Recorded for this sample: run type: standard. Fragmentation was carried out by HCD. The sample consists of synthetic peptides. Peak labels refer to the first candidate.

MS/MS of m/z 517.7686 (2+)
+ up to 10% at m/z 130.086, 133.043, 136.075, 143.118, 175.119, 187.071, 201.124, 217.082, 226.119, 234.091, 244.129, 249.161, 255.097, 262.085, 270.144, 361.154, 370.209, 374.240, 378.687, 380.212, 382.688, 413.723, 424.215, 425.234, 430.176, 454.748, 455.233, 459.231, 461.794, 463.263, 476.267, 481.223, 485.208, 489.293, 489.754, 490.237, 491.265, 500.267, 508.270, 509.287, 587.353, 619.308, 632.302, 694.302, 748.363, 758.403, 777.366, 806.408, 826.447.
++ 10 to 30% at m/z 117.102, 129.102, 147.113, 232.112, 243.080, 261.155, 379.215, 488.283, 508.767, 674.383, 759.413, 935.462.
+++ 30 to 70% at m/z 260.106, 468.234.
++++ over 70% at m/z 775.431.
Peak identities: 147.113 [y(1)+] | 261.155 [y(2)+] | 374.240 [y(3)+] | 488.283 [y(4)+] | 587.353 [y(5)+] | 674.383 [y(6)+] | 775.431 [y(7)+] | 935.462 [y(8)+] | 468.234 [y(8)++] | 260.106 [b(2)+] | 361.154 [b(3)+] | 129.102 [y(1)-H2O+] | 130.086 [y(1)-NH3+] | 244.129 [y(2)-NH3+] | 758.403 [y(7)-NH3+] | 379.215 [y(7)-H2O++] | 459.231 [y(8)-H2O++] | 430.176 [b(4)-H2O+] | 232.112 [a(2)+] | 508.767 [parent-H2O++] | 234.091 [int(C[+57.0215]T-CO)] | 262.085 [int(C[+57.0215]T)] | 133.043 [imm. C(cam)]
Putative peptide: VC[+57.0215]TSVNLNK 99%
Mods: carbamidomethylation on C2
Molecular formula: C42H75N13O15S
Measured neutral mass: 1033.523 Da
Residues whose order the peaks leave open: none